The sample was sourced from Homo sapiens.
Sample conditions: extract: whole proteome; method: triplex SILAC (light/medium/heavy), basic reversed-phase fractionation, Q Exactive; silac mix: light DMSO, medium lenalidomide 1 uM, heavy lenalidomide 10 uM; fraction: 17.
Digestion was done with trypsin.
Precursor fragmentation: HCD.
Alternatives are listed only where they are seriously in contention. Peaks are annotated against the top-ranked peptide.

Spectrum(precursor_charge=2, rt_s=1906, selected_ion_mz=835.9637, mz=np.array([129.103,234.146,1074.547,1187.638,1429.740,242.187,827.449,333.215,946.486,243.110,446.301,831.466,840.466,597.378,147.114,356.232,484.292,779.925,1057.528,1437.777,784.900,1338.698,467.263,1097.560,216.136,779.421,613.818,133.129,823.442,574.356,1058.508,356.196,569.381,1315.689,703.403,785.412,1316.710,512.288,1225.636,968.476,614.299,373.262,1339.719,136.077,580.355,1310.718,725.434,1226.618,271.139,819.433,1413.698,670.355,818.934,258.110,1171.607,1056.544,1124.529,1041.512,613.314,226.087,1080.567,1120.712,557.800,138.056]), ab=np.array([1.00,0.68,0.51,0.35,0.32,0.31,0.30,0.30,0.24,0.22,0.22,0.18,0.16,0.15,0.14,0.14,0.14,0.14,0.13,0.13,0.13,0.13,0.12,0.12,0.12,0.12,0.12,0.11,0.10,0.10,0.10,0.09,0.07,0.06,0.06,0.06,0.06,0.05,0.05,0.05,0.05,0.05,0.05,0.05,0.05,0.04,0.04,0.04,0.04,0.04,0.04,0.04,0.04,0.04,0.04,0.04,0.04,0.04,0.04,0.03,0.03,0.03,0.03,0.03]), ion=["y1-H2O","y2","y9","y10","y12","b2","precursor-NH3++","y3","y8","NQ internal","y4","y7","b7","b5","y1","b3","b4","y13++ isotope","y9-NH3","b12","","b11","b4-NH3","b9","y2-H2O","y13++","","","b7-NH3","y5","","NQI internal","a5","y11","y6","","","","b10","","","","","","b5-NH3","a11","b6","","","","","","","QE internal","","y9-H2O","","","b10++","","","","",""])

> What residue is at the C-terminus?
K = lysine.

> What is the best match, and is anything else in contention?
* LKNQIQDQEQLVSK, confident, 99%

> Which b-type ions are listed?
b2, b3, b4, b5, b6, b7, b9, b10, b11 and b12.

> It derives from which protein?
Centromere protein F (CENPF, P49454), residues 2527 to 2540.